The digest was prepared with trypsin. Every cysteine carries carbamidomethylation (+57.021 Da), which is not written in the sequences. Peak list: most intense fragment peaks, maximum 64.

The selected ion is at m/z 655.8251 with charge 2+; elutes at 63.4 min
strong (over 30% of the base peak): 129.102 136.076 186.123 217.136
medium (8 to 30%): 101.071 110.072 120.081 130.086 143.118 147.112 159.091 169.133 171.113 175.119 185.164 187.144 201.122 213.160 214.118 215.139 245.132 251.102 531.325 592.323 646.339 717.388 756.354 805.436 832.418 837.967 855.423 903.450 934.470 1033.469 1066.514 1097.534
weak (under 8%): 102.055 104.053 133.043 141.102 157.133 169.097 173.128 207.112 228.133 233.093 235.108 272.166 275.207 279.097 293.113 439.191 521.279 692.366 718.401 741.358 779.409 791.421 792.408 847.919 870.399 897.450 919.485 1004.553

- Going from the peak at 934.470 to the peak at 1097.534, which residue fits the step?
  With a residue mass of 163.063, tyrosine (Y) matches the gap of 163.064.

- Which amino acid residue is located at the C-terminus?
  R, arginine.

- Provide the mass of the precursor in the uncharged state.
  That works out to 1309.636 Da: (m/z − 1.00728) × 2.

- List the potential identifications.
  NVYENVAFAQR - very high, 99%

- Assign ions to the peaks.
  immonium Q 101.071, immonium E 102.055, immonium F 120.081, immonium Y 136.076, y_1 175.119, a_2 186.123, b_2 214.118, y_4 521.279, y_5 592.323, y_7 805.436, y_8 934.470, y_9 1097.534

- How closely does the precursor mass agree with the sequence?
  The m/z should be 655.8280 in theory, so the error is -4.5 ppm.